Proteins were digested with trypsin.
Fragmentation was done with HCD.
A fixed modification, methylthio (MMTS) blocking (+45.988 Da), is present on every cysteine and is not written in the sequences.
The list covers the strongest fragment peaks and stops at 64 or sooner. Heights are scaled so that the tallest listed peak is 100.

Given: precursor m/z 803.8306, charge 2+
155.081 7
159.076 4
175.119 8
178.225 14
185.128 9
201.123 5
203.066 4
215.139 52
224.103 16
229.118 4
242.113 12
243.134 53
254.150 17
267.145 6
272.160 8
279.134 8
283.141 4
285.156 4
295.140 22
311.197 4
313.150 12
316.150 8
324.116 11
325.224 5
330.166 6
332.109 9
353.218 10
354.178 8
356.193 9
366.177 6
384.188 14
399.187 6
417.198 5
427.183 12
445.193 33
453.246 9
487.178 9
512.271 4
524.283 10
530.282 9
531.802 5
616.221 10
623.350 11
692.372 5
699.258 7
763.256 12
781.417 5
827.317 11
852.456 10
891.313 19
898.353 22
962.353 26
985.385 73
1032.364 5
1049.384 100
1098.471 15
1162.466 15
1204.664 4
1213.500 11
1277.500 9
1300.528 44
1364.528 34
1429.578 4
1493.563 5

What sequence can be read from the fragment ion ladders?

The 2+ precursor ion, m/z 803.8306, has neutral mass 1605.647 Da.

The y ions, taken from the C-terminus, build up from water plus a proton (19.018):
y1 175.119: +156.101 = R
y2 324.116: +148.997 = C(+45.99)
y3 487.178: +163.062 = Y
y4 616.221: +129.043 = E
y5 763.256: +147.035 = M(+15.99)
y6 891.313: +128.057 = Q
y7 962.353: +71.040 = A
y8 1049.384: +87.031 = S
y9 1162.466: +113.082 = L/I
y10 1277.500: +115.034 = D
y11 1364.528: +87.028 = S
y12 1493.563: +129.035 = E
Final y -> MH+: 113.09 = L/I

Stepping through the b ions from the N-terminus, beginning from a proton (1.007):
b2 243.134: +242.127 = a gap that fits E + L/I, or K + N (order open)
b3 330.166: +87.032 = S
b4 445.193: +115.027 = D

Peptide matched to the spectrum: LESDISAQM(ox)EYCR, computed mass 1605.647 Da. The mass differences alone cannot distinguish L from I.

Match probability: 99%
Fragment ions: 159.076 (SA internal), 175.119 (y1), 201.123 (IS internal), 203.066 (SD internal), 215.139 (a2), 229.118 (DI internal), 243.134 (b2), 254.150 (ISA-18 internal), 272.160 (ISA internal), 316.150 (SDI internal), 324.116 (y2), 330.166 (b3), 332.109 (ESD internal), 417.198 (a4), 427.183 (b4-18), 445.193 (b4), 487.178 (y3), 616.221 (y4), 699.258 (y5-64), 763.256 (y5), 827.317 (y6-64), 891.313 (y6), 898.353 (y7-64), 962.353 (y7), 985.385 (y8-64), 1032.364 (y8-17), 1049.384 (y8), 1098.471 (y9-64), 1162.466 (y9), 1213.500 (y10-64), 1277.500 (y10), 1300.528 (y11-64), 1364.528 (y11), 1429.578 (y12-64), 1493.563 (y12)